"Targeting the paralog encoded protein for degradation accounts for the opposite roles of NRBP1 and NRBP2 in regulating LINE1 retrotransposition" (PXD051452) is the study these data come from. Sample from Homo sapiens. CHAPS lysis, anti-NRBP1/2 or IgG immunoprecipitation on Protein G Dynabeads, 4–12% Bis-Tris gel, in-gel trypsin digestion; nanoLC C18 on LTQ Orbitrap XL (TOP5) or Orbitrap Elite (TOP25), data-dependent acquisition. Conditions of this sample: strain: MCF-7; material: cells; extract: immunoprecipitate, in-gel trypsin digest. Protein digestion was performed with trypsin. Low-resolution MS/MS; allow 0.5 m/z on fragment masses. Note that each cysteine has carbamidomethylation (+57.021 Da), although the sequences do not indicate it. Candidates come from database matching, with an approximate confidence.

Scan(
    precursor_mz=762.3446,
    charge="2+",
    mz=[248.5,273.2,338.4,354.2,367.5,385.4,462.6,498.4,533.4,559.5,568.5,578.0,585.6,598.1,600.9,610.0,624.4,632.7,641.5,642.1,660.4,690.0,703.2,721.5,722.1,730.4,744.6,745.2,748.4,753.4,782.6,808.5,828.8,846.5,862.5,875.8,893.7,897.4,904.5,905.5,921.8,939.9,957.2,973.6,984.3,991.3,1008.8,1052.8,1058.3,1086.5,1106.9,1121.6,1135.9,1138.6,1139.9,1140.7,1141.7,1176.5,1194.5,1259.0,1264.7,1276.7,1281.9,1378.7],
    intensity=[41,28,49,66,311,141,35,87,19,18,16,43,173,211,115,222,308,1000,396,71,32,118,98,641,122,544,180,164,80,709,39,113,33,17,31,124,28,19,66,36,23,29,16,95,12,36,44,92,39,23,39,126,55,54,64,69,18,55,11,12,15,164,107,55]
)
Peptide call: LESGM[Oxidation]QNM[Dioxidation]SIHTK, 0.90
Elemental formula: C60H102N18O24S2
Theoretical neutral mass: 1522.6756 Da
Precursor error: -0.6 ppm
Share of listed intensity explained: 47%
Observed mass: 1522.675 Da
Labelled peaks: 632.7: y11-H2O++ | 753.4: precursor-H2O++ | 641.5: y11++ | 367.5: y3-H2O+ | 598.1: y10++ | 585.6: y5+ | 1276.7: b11+ | 385.4: y3+ | 1121.6: b10-H2O+ | 1281.9: y11+ | 973.6: y8-NH3+ | 498.4: y4+ | 1139.9: b10+ | 248.5: y2+ | 862.5: y7+